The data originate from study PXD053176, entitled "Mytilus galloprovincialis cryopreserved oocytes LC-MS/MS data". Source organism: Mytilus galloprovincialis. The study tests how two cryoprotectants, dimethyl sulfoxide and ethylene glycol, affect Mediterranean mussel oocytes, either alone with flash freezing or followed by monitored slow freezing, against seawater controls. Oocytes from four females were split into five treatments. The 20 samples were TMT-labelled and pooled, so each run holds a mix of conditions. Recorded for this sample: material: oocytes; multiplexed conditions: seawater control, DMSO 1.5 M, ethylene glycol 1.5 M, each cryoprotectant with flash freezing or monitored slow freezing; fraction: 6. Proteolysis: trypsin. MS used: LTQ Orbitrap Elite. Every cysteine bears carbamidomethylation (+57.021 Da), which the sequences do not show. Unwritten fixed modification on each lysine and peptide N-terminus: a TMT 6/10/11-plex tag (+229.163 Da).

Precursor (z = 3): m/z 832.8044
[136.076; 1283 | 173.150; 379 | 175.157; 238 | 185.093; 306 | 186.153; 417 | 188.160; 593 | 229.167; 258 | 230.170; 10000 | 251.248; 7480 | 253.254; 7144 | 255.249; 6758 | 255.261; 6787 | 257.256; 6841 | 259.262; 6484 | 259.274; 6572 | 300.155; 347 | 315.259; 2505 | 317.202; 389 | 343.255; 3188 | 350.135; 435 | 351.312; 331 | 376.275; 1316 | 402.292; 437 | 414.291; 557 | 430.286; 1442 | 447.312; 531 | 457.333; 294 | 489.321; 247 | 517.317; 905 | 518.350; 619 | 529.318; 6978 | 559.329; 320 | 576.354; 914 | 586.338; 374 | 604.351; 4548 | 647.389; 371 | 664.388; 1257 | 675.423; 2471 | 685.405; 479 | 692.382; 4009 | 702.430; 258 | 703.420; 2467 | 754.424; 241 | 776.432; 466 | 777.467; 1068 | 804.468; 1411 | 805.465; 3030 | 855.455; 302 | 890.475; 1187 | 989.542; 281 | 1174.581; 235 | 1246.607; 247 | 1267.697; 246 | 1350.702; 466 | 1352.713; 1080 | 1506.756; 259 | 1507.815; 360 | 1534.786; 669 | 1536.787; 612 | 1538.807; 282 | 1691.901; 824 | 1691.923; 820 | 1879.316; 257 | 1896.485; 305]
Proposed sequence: LADYIPSPYKNEEAAK
Certainty: confident, 99%
Mods: only the fixed ones; Mass error: +1.3 ppm; Backbone bonds with an ion: 12 of 15; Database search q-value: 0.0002; Protein match: Cytochrome c domain-containing protein (MGAL_10B032377, A0A8B6FTB7); Order not shown by the fragments: P6-S7, P8-K10
Annotation: imm Y 136.076 | intact tag 230.170 | a1+ 315.259 | b1+ 343.255 | internal ADY 350.135 | y1+ 376.275 | b2+ 414.291 | y2-NH3+ 430.286 | y2+ 447.312 | y3+ 518.350 | b3+ 529.318 | y4+ 647.389 | a4+ 664.388 | b4+ 692.382 | y9++ 754.424 | y5+ 776.432 | a5+ 777.467 | b5+ 805.465 | y6+ 890.475 | b7+ 989.542 | y11+ 1691.923